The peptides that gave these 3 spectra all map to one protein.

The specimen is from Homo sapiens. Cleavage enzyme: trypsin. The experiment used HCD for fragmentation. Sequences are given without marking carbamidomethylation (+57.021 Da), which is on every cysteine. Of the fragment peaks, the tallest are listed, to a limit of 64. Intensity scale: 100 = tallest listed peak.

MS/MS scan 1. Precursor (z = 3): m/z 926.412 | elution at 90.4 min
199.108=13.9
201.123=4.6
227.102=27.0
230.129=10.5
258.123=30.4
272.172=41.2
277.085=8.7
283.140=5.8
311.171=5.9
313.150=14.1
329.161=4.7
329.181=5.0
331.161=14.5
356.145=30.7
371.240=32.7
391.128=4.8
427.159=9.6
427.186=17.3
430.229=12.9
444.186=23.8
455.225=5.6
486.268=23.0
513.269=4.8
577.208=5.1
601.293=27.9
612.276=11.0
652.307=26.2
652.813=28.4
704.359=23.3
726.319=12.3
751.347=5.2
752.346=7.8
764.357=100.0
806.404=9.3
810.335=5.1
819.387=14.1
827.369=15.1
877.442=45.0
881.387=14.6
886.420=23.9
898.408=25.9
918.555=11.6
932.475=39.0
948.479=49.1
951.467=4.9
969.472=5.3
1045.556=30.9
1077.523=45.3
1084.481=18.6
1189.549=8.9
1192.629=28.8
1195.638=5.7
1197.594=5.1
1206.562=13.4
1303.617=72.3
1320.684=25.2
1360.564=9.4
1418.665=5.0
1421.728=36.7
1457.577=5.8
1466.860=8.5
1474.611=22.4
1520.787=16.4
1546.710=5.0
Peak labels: y2 +PR = 272.172, y3 +V = 371.240, y4 +D = 486.268, y5 +D = 601.293, y6 +Y = 764.357, y7 +I = 877.442, y8 +A = 948.479, y9 +E = 1077.523, y10 +E = 1206.562, y11 +P = 1303.617, y11++ = 652.307, y13 +EN = 1546.710, b2 +WA = 258.123, b3 +A = 329.161, b4 +D = 444.186, b6 +PA = 612.276, b7 +N = 726.319, b8 +T = 827.369, b9 +A = 898.408, b10 +W = 1084.481, b12 +M(ox)E = 1360.564, b13 +N = 1474.611, b8-NH3 = 810.335, b9-NH3 = 881.387, b13-NH3 = 1457.577, a2 = 230.129, int PE-CO = 199.108, int PE = 227.102, int M(ox)E = 277.085, int PAN = 283.140, int PEE = 356.145, int M(ox)EN = 391.128, int PEEA = 427.186, int PANTA = 455.225, int WM(ox)EN = 577.208, y11++ iso1 = 652.813
Match: WAADPANTAWM(ox)ENPEEAIYDDVPR
Conf.: 0.99
Lower-ranked matches: none close

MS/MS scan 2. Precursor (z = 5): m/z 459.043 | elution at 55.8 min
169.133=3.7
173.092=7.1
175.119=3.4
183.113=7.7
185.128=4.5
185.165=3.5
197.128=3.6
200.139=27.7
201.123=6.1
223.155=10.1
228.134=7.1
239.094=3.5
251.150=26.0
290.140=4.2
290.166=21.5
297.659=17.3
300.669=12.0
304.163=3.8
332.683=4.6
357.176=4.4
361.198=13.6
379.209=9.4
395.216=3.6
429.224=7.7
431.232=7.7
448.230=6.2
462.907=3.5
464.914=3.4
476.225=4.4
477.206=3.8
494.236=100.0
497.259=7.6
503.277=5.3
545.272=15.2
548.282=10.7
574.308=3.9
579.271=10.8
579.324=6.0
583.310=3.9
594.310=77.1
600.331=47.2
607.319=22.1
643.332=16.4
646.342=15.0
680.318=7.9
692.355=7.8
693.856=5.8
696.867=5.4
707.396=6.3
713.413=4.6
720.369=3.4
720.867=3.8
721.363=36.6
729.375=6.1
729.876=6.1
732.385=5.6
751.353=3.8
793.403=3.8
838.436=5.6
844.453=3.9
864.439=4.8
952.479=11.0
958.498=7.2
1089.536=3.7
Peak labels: y1 +R = 175.119, y4 +GHQ = 497.259, y5 +P = 594.310, y5++ = 297.659, y6 +L = 707.396, y7 +M = 838.436, y8 +N = 952.479, y9 +H = 1089.536, y9++ = 545.272, y11++ +PV = 643.332, y11+++ = 429.224, y12++ +T = 693.856, y12+++ = 462.907, y13++ +A = 729.375, b2 +HL = 251.150, b3 +Q = 379.209, b4 +D = 494.236, b5 +I = 607.319, b5++ = 304.163, b6 +N = 721.363, y13-H2O++ = 720.369, y13-NH3++ = 720.867, b3-H2O = 361.198, b4-H2O = 476.225, b4-NH3 = 477.206, a2 = 223.155, a5 = 579.324, int PV-CO = 169.133, int AT = 173.092, int IA = 185.128, int PV = 197.128, int IN-CO = 200.139, int IN = 228.134, int LQD = 357.176, int PVHN = 448.230, int PVHNM = 579.271, int PVHNML = 692.355, y13++ iso1 = 729.876
Match: HLQDINIATPVHNMLPGHQR
Conf.: 0.99
Lower-ranked matches: none close

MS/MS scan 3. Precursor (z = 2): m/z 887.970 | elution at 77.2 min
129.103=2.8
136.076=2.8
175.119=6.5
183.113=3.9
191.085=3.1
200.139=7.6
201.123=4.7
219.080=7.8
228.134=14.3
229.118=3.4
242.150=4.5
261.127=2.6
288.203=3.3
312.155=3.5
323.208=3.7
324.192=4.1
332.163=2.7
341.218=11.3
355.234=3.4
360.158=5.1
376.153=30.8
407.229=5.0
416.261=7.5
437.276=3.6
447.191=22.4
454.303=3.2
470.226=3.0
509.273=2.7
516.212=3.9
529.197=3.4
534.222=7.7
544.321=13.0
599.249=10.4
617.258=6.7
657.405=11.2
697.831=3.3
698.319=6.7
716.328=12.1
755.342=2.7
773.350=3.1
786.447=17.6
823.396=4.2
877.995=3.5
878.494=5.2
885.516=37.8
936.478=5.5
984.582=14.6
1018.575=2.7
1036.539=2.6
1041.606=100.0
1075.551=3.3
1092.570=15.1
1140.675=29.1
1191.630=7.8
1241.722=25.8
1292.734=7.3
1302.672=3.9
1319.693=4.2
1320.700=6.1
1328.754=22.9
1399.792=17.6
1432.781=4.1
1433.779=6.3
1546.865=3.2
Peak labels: y1 +R = 175.119, y2 +L = 288.203, y3 +Q = 416.261, y4 +Q = 544.321, y5 +I = 657.405, y6 +E = 786.447, y7 +V = 885.516, y8 +V = 984.582, y9 +G = 1041.606, y10 +V = 1140.675, y11 +T = 1241.722, y12 +S = 1328.754, y13 +A = 1399.792, b2 +DL = 229.118, b3 +M(ox) = 376.153, b4 +A = 447.191, b5 +S = 534.222, b3-CH4SO = 312.155, b5-CH4SO = 470.226, b5-H2O = 516.212, b6-H2O = 617.258, b7-H2O = 716.328, b8-H2O = 773.350, a2 = 201.123, int M(ox)A-CO = 191.085, int M(ox)A = 219.080, int IQ = 242.150, int LM(ox) = 261.127, int LM(ox)A = 332.163, int VGVV = 355.234
Match: DLM(ox)ASTVGVVEIQQLR
Conf.: 0.99
Lower-ranked matches: none close
Probably co-isolated: QVILQVGVINEAQFSK [z=2] - b2 = 228.134, b3 = 341.218, b4 = 454.303, y4 = 509.273, y7 = 823.396, y8 = 936.478, y10 = 1092.570, y11 = 1191.630, y12 = 1319.693, y13 = 1432.781

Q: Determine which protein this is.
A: Rho guanine nucleotide exchange factor 10 (ARHGEF10, O15013).

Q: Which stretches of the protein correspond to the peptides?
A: WAADPANTAWMENPEEAIYDDVPR (221-244), DLMASTVGVVEIQQLR (324-339), HLQDINIATPVHNMLPGHQR (1142-1161).

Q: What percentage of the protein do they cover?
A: 60 of its 1369 residues (4%).